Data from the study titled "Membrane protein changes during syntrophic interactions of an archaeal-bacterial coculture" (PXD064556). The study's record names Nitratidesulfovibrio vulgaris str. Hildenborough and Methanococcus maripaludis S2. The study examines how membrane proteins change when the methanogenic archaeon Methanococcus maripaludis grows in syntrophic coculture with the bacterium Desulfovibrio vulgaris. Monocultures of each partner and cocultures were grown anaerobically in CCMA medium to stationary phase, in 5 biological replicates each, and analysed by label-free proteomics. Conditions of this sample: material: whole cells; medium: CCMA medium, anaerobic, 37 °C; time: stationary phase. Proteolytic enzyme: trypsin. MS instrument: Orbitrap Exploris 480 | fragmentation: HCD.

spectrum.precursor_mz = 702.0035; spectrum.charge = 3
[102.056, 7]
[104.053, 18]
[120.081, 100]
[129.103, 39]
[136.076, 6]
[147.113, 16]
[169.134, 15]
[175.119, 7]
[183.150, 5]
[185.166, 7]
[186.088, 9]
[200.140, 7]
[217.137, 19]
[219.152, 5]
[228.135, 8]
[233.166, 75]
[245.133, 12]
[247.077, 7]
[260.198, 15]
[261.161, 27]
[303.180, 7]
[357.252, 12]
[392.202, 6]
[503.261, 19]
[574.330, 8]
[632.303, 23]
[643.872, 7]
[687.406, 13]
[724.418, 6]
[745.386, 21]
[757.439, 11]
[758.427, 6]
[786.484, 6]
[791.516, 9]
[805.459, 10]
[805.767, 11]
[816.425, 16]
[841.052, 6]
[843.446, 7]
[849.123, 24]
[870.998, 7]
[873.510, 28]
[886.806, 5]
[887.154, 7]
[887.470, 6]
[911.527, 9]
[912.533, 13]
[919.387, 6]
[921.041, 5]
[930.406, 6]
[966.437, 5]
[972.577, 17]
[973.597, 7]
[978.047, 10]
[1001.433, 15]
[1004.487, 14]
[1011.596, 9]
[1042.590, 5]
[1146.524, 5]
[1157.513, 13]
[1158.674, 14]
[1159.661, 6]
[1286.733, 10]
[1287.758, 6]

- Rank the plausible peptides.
  SDAYGHGLEAVGMALEAEGAR
Match confidence: confident, 99%
Runners-up: none close

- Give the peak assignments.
  imm(E) (102.056), imm(M) (104.053), imm(Y) (136.076), y1 (175.119), y3 (303.180), y5 (503.261), y6 (632.303), y7 (745.386), y8 (816.425), b9 (930.406), b10 (1001.433), y10 (1004.487), b12 (1157.513)
Further peaks fit a co-eluting peptide: FLMDESKDVNINIGEKVSVLNAEIK/4 at m/z 702.13, with y1 (147.113), y2 (260.198), b2 (261.161), b3 (392.202), y6 (687.406), y8 (873.510), y9 (972.577), y12 (1286.733)